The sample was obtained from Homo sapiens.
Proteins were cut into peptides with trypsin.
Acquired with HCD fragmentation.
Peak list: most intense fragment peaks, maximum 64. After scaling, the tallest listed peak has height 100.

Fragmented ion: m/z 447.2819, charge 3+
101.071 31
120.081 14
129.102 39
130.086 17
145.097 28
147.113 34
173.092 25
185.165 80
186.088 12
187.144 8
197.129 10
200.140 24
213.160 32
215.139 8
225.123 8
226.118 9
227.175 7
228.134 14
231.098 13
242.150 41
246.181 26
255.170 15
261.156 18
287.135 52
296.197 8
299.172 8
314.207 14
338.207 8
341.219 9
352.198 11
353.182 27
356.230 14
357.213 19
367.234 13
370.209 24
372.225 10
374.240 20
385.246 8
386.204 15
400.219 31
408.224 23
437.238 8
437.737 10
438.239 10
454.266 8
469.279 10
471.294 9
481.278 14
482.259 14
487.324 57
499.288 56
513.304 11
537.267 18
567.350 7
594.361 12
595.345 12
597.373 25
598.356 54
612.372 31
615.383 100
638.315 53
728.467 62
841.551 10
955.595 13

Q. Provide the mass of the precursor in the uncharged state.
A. First m/z − 1.00728, then × 3: 1338.824 Da.

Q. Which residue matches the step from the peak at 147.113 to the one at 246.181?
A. A gap of 99.068 fits valine (V), residue mass 99.068.

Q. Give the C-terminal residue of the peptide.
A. K, that is, lysine.

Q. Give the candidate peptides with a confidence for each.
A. VITANILQLQVK, probability 0.99

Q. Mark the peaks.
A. imm(Q) 101.071, y1-18 129.102, y1-17 130.086, internal TA-28 145.097, y1 147.113, internal TA 173.092, a2 185.165, internal AN 186.088, internal IT-28 187.144, internal IT-18 197.129, internal NI-28 200.140, b2 213.160, internal IT 215.139, internal IL 227.175, internal NI 228.134, internal LQ 242.150, y2 246.181, internal TAN 287.135, b3-18 296.197, internal ANI 299.172, b3 314.207, internal NIL 341.219, y3-18 356.230, y3-17 357.213, b4-18 367.234, internal QLQ 370.209, y3 374.240, b4 385.246, internal ITAN 400.219, internal NILQ 469.279, a5 471.294, b5-18 481.278, b5-17 482.259, y4 487.324, b5 499.288, b6-18 594.361, b6-17 595.345, y5-17 598.356, b6 612.372, y5 615.383, y6 728.467, y7 841.551, y8 955.595

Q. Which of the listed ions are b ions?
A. b2, b3, b4, b5 and b6.

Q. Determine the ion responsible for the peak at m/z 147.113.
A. The peak at m/z 147.113 is the ion y1, which here means the last residue (K), charge 1+.

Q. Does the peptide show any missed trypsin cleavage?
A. Zero missed sites.

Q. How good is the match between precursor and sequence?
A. From the calculated m/z, 447.2818, an error of +0.3 ppm follows.